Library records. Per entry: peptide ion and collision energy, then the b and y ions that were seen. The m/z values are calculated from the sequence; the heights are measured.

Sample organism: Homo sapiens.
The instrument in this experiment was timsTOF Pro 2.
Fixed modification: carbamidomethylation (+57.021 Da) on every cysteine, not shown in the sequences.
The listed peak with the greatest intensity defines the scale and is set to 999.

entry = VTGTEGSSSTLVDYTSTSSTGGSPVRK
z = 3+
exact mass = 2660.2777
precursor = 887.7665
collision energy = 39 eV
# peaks
303.214[953] = y(2)+
359.193[999] = b(4)+
401.233[497] = y(8)++
488.235[679] = b(5)+
488.265[484] = y(10)++
499.335[552] = y(4)+
545.257[520] = b(6)+
582.304[534] = y(12)++
632.289[707] = b(7)+
700.410[671] = y(7)+
714.360[438] = y(14)++
719.321[497] = b(8)+
771.873[799] = y(15)++
801.458[420] = y(8)+
806.353[351] = b(9)+
821.408[976] = y(16)++
877.950[588] = y(17)++
888.490[552] = y(9)+
907.400[447] = b(10)+
928.473[484] = y(18)++
971.989[347] = y(19)++
975.522[301] = y(10)+
1015.505[524] = y(20)++
1059.021[757] = y(21)++
1076.569[470] = y(11)+
1087.532[661] = y(22)++
1152.053[935] = y(23)++
1163.601[639] = y(12)+
1202.577[648] = y(24)++
1231.088[452] = y(25)++
1234.580[493] = b(13)+
1498.691[297] = b(15)+

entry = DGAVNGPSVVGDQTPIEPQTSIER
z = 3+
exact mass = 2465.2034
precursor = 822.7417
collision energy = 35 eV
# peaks
244.093[25] = b(3)+
343.161[190] = b(4)+
415.722[619] = y(7)++
417.246[290] = y(3)+
457.204[415] = b(5)+
480.243[412] = y(8)++
504.278[156] = y(4)+
514.226[310] = b(6)+
536.785[344] = y(9)++
585.312[999] = y(10)++
605.325[199] = y(5)+
635.836[310] = y(11)++
698.310[317] = b(8)+
699.865[129] = y(12)++
733.384[525] = y(6)+
785.889[494] = y(14)++
797.379[430] = b(9)+
830.437[587] = y(7)+
835.423[358] = y(15)++
896.447[322] = b(10)+
953.469[66] = b(11)+
959.479[308] = y(8)+
977.000[394] = y(18)++
1005.511[671] = y(19)++
1062.532[288] = y(20)++
1068.496[163] = b(12)+
1072.563[116] = y(9)+
1169.616[116] = y(10)+
1196.554[156] = b(13)+
1270.664[206] = y(11)+
1297.602[29] = b(14)+

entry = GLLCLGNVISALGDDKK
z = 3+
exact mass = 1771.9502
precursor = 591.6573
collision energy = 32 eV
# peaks
417.222[659] = y(8)++
444.228[310] = b(4)+
505.262[378] = y(4)+
562.283[490] = y(5)+
608.830[430] = y(12)++
665.372[517] = y(13)++
675.367[411] = y(6)+
728.376[382] = b(7)+
745.388[550] = y(14)++
746.404[595] = y(7)+
801.930[703] = y(15)++
833.436[999] = y(8)+
946.520[307] = y(9)+
1045.589[303] = y(10)+
1216.653[228] = y(12)+
1329.737[172] = y(13)+

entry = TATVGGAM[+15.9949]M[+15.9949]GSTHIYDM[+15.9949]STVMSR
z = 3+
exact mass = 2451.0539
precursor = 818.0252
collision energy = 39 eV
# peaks
274.140[735] = b(3)+
373.208[511] = b(4)+
680.340[706] = y(6)+
800.858[781] = y(14)++
827.375[184] = y(7)+
874.376[201] = y(15)++
909.380[505] = b(10)+
942.402[678] = y(8)+
947.894[999] = y(16)++
1011.923[746] = y(18)++
1040.434[919] = y(19)++
1089.968[867] = y(20)++
1097.460[700] = b(12)+
1105.465[626] = y(9)+
1140.492[419] = y(21)++

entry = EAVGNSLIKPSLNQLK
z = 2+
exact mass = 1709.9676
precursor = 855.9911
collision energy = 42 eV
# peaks
260.197[334] = y(2)+
388.255[334] = y(3)+
471.220[999] = b(5)+
502.298[291] = y(4)+
671.336[392] = b(7)+
799.467[392] = y(7)+
927.562[321] = y(8)+
1040.646[265] = y(9)+
1209.684[209] = b(12)+
1323.727[164] = b(13)+

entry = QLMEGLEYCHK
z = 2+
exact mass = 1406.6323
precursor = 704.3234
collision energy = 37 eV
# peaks
284.172[760] = y(2)+
373.190[999] = b(3)+
444.202[943] = y(3)+
607.266[950] = y(4)+
672.339[921] = b(6)+
736.308[725] = y(5)+
906.414[746] = y(7)+
1035.456[689] = y(8)+